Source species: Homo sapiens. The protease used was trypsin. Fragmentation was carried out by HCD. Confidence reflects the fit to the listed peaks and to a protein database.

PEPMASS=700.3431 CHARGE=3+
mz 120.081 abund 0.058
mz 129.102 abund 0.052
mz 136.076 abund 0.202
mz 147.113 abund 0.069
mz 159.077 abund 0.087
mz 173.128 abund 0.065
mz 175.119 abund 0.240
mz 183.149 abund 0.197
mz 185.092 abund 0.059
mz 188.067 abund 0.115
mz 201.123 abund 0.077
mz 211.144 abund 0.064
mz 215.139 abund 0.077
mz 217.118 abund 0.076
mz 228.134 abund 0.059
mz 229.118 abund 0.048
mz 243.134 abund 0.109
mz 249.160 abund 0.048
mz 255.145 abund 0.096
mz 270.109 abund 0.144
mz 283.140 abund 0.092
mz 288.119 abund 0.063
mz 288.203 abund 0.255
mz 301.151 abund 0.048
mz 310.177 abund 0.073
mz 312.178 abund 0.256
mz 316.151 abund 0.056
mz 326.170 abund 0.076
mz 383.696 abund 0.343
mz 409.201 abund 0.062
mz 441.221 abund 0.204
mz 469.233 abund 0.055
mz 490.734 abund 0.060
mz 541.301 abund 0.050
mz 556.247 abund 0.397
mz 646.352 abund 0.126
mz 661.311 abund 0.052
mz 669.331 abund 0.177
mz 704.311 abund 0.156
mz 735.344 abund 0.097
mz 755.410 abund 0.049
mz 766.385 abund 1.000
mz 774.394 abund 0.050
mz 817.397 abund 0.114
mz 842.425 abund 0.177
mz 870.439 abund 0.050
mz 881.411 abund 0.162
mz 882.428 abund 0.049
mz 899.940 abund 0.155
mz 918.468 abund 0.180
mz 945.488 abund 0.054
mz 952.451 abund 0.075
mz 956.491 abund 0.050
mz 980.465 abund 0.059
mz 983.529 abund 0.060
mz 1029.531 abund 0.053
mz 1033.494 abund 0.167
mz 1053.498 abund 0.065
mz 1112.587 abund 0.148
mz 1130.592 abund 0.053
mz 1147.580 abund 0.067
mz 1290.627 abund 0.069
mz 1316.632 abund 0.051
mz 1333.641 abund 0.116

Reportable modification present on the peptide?
Yes. Modification entry: carbamylation on the N-terminus.

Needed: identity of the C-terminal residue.
R = arginine.

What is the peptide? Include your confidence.
[Carbamyl]-GSLDYRPLTTADPIDEHR 0.99

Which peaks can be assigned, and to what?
{"136.08": "immonium Y", "173.13": "internal SL-CO", "175.12": "y1", "183.15": "internal PL-CO", "188.07": "b2", "201.12": "internal SL", "211.14": "internal PL", "215.14": "internal LT", "229.12": "internal LD", "270.11": "internal TAD-H2O", "283.14": "b3-H2O", "288.12": "internal TAD", "301.15": "b3", "312.18": "y2", "316.15": "internal SLD", "326.17": "internal DPI", "383.70": "y6^2", "441.22": "y3", "556.25": "y4", "669.33": "y5", "735.34": "b6", "766.39": "y6", "842.43": "y14^2", "881.41": "y7", "899.94": "y15^2", "945.49": "b8", "952.45": "y8", "956.49": "y16^2", "1053.50": "y9", "1147.58": "b10", "1333.64": "b12"}

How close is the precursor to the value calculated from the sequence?
Theory gives m/z 700.3433; the error is then -0.2 ppm.

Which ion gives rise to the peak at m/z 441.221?
It is y3 at m/z 441.221: the last 3 residues (EHR), charge 1+.

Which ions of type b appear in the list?
b2, b3, b6, b8, b10 and b12.